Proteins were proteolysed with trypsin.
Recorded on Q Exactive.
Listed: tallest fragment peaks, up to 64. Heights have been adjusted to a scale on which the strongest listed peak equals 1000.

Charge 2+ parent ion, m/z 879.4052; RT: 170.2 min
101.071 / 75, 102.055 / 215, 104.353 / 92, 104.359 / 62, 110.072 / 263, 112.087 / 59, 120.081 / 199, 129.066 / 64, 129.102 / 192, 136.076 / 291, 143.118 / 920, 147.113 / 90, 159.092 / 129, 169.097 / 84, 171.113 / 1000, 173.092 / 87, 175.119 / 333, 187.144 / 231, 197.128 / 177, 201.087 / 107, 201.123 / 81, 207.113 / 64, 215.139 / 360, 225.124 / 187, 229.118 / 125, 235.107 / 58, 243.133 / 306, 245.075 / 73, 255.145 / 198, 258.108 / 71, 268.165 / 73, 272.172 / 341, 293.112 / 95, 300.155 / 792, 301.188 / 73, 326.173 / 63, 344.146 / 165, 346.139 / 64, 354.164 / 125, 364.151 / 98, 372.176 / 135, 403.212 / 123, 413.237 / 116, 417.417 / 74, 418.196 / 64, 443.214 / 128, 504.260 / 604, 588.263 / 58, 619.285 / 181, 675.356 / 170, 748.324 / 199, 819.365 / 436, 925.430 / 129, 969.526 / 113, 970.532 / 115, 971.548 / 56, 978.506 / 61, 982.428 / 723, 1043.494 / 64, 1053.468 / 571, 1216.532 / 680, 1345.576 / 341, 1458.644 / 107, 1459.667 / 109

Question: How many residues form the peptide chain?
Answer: The peptide has 15 residues.

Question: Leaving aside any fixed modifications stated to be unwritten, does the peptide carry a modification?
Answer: No.

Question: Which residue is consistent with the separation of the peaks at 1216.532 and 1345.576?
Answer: Peak-to-peak difference 129.044; matches glutamate (E), residue mass 129.043.

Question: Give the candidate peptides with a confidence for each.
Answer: AVELEYAYAEDTMPR (0.99)

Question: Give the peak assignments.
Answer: y_1 175.119; y_2 272.172; y_3 403.212; y_4 504.260; y_5 619.285; y_6 748.324; y_7 819.365; y_8 982.428; y_9 1053.468; y_10 1216.532; y_11 1345.576; y_12 1458.644; b_2 171.113; b_3 300.155; b_4 413.237; y_2-NH3 255.145; a_2 143.118; internal AE-CO 173.092; internal AE 201.087; internal VE-CO 201.123; internal YA-CO 207.113; internal EL-CO 215.139; internal EL-H2O 225.124; internal VE 229.118; internal YA 235.107; internal EL 243.133; internal ED 245.075; internal EY 293.112; internal EYA-H2O 346.139; internal ELE-H2O 354.164; internal EYA 364.151; internal ELE 372.176; imm. E 102.055; imm. R-NH3 112.087; imm. Y 136.076

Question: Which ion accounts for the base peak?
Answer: The peak at m/z 171.113 belongs to b_2, i.e. the first 2 residues (AV), charge 1+.

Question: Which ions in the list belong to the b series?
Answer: b2, b3 and b4.

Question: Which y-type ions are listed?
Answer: y1, y2, y3, y4, y5, y6, y7, y8, y9, y10, y11 and y12.

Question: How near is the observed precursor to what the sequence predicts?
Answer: Theoretical m/z = 879.4062, thus error = -1.1 ppm.